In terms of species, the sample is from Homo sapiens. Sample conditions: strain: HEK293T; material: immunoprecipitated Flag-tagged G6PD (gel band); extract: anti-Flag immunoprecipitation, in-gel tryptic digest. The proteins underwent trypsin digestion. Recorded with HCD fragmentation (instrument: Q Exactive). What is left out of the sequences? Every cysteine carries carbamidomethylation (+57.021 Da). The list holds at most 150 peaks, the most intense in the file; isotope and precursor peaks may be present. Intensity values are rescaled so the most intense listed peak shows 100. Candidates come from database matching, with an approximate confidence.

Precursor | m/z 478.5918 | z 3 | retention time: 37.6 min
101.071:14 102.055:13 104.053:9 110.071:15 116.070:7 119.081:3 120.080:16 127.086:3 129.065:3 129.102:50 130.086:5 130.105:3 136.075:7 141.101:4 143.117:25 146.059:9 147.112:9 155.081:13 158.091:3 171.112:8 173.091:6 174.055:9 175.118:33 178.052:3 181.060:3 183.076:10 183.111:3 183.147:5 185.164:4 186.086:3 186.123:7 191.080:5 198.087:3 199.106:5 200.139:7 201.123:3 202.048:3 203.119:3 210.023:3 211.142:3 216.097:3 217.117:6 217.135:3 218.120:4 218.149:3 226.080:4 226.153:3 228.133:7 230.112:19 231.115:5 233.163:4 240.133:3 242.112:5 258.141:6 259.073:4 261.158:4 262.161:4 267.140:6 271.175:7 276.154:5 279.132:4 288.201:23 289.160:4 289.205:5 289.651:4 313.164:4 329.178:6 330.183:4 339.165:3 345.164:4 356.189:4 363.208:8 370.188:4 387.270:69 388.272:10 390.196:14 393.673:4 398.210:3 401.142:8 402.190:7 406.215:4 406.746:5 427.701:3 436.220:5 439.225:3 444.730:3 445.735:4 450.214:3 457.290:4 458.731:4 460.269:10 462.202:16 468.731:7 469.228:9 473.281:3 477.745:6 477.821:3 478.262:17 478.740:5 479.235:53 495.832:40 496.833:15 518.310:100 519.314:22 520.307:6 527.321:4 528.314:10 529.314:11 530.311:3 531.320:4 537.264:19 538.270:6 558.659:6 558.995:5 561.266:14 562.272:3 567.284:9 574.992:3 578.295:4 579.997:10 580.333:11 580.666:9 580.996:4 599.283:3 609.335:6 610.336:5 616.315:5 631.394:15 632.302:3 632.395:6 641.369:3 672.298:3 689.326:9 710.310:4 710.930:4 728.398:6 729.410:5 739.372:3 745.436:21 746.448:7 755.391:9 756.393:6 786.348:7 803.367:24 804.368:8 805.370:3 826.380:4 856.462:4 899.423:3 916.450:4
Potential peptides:
1. GKEM(ox)VQNLMVLR, probability 98%
PTMs: oxidation on M4; Precursor mass error: +0.4 ppm; Backbone bonds with an ion: 9 of 11; From protein: Glucose-6-phosphate 1-dehydrogenase (G6PD, P11413); Residues: 204-215; Residues whose order the peaks leave open: G1-K2, E3-M4
Peak identities: 101.071 -> imm(Q), 102.055 -> imm(E), 104.053 -> imm(M), 158.091 -> y1-NH3, 175.118 -> y1, 186.123 -> b2, 271.175 -> y2-NH3, 288.201 -> y2, 289.205 -> y2 isotope, 345.164 -> b6++, 356.189 -> QNL internal, 387.270 -> y3, 388.272 -> y3 isotope, 393.673 -> b7-NH3++, 402.190 -> b7++, 450.214 -> b8-NH3++, 458.731 -> b8++, 462.202 -> b4, 518.310 -> y4, 519.314 -> y4 isotope, 561.266 -> b5, 562.272 -> b5 isotope, 616.315 -> y10-NH3++, 631.394 -> y5, 632.395 -> y5 isotope, 672.298 -> b6-NH3, 689.326 -> b6, 739.372 -> b7-CH4SO, 745.436 -> y6, 786.348 -> b7-NH3, 803.367 -> b7, 804.368 -> b7 isotope, 805.370 -> b7 2nd isotope, 856.462 -> y7-NH3, 899.423 -> b8-NH3, 916.450 -> b8